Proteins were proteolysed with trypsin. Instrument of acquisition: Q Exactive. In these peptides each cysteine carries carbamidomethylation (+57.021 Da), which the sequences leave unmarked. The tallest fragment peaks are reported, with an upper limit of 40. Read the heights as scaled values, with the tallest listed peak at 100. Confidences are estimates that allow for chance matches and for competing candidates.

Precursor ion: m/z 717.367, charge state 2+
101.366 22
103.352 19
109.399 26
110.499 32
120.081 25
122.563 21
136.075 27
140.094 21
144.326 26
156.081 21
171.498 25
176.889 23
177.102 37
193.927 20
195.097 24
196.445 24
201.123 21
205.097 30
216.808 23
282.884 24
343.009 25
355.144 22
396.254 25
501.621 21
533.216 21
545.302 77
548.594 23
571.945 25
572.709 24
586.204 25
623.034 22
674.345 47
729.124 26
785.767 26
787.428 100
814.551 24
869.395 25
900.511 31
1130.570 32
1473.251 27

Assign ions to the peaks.
y5 (545.302), y6 +E (674.345), y7 +I (787.428), y8 +I (900.511), y10 +DD (1130.570), b2 +GF (205.097), a2 (177.102), imm F (120.081)

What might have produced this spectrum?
{"GFVDDIIEPATTR": 0.99}

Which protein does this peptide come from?
Propionyl-CoA carboxylase beta chain, mitochondrial (PCCB, A0A671WPX5), residues 537 to 549.

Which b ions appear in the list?
b2.